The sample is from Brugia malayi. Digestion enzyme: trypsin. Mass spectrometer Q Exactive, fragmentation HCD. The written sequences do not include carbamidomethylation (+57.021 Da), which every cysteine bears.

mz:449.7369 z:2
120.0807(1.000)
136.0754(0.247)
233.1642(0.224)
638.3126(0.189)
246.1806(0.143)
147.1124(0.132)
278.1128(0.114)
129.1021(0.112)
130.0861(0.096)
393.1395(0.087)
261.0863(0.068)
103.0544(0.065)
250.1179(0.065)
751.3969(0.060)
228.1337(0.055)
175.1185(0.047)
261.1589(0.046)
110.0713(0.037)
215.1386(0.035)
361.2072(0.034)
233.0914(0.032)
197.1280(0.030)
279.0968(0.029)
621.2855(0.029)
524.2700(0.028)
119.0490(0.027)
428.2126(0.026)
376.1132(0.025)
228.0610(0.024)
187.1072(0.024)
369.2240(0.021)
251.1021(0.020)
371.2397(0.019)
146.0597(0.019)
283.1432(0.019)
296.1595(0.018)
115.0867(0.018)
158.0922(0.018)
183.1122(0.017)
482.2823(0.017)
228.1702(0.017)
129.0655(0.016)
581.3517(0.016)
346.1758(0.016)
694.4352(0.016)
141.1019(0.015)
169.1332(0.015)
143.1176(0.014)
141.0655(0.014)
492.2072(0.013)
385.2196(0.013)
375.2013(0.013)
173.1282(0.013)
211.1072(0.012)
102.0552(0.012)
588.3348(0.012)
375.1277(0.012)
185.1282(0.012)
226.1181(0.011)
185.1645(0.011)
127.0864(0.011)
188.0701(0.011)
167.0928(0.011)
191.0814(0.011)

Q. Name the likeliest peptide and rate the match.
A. FLNYDVK
Posterior probability: 99%
Not ruled out: n/a

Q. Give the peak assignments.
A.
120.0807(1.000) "immonium F"
136.0754(0.247) "immonium Y"
233.1642(0.224) "a2"
638.3126(0.189) "y5"
246.1806(0.143) "y2"
147.1124(0.132) "y1"
278.1128(0.114) "internal NY"
129.1021(0.112) "y1-H2O"
130.0861(0.096) "y1-NH3"
393.1395(0.087) "internal NYD"
261.0863(0.068) "n/a"
103.0544(0.065) "n/a"
250.1179(0.065) "internal NY-CO"
751.3969(0.060) "y6"
228.1337(0.055) "internal LN"
175.1185(0.047) "n/a"
261.1589(0.046) "b2"
110.0713(0.037) "n/a"
215.1386(0.035) "n/a"
361.2072(0.034) "y3"
233.0914(0.032) "n/a"
197.1280(0.030) "n/a"
279.0968(0.029) "internal YD"
621.2855(0.029) "y5-NH3"
524.2700(0.028) "y4"
119.0490(0.027) "n/a"
428.2126(0.026) "n/a"
376.1132(0.025) "n/a"
228.0610(0.024) "n/a"
187.1072(0.024) "n/a"
369.2240(0.021) "n/a"
251.1021(0.020) "internal YD-CO"
371.2397(0.019) "n/a"
146.0597(0.019) "n/a"
283.1432(0.019) "n/a"
296.1595(0.018) "n/a"
115.0867(0.018) "n/a"
158.0922(0.018) "n/a"
183.1122(0.017) "n/a"
482.2823(0.017) "n/a"
228.1702(0.017) "y2-H2O"
129.0655(0.016) "n/a"
581.3517(0.016) "n/a"
346.1758(0.016) "n/a"
694.4352(0.016) "n/a"
141.1019(0.015) "n/a"
169.1332(0.015) "n/a"
143.1176(0.014) "n/a"
141.0655(0.014) "n/a"
492.2072(0.013) "internal NYDV"
385.2196(0.013) "n/a"
375.2013(0.013) "b3"
173.1282(0.013) "n/a"
211.1072(0.012) "n/a"
102.0552(0.012) "n/a"
588.3348(0.012) "n/a"
375.1277(0.012) "n/a"
185.1282(0.012) "n/a"
226.1181(0.011) "n/a"
185.1645(0.011) "n/a"
127.0864(0.011) "n/a"
188.0701(0.011) "n/a"
167.0928(0.011) "n/a"
191.0814(0.011) "n/a"

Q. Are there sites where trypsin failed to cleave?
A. There are none.

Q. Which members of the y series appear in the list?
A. y1, y2, y3, y4, y5 and y6.